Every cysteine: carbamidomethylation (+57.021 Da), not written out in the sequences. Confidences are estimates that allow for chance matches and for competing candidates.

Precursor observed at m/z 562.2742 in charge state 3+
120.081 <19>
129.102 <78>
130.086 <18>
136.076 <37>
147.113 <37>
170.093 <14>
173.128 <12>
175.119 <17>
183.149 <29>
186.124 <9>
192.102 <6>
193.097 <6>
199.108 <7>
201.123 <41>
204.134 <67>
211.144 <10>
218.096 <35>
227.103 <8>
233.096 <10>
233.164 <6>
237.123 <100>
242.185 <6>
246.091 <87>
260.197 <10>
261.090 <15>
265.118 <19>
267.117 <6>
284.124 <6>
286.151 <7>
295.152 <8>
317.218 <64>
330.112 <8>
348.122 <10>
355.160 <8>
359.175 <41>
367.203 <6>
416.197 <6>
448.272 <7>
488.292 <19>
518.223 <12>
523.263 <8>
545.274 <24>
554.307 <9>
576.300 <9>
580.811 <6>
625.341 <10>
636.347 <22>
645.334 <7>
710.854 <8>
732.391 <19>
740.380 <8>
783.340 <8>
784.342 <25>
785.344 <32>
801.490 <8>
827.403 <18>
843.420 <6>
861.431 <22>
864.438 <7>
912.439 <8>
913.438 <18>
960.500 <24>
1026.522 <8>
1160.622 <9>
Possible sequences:
  TYMESIVEGVKDEGK	99%
Molecular formula: C72H117N17O27S | Matched intensity: 40% | Backbone bonds with an ion: 9 of 14
Fragment annotation: 147.11 (y1) | 204.13 (y2) | 576.30 (y5) | 732.39 (y7) | 861.43 (y8) | 960.50 (y9) | 1160.62 (y11) | 580.81 (y11(2+)) | 645.33 (y12(2+)) | 710.85 (y13(2+)) | 265.12 (b2) | 129.10 (y1-18) | 130.09 (y1-17) | 186.12 (y2-18) | 843.42 (y8-18) | 237.12 (a2) | 330.11 (internal-MES-18) | 348.12 (internal-MES) | 136.08 (Y immonium)

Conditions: Experimental condition: organism: Metallosphaera javensis; material: whole cells; treatment: none (host monoculture). The enzyme used for digestion was trypsin. How were the spectra acquired? On Orbitrap Exploris 480, using HCD.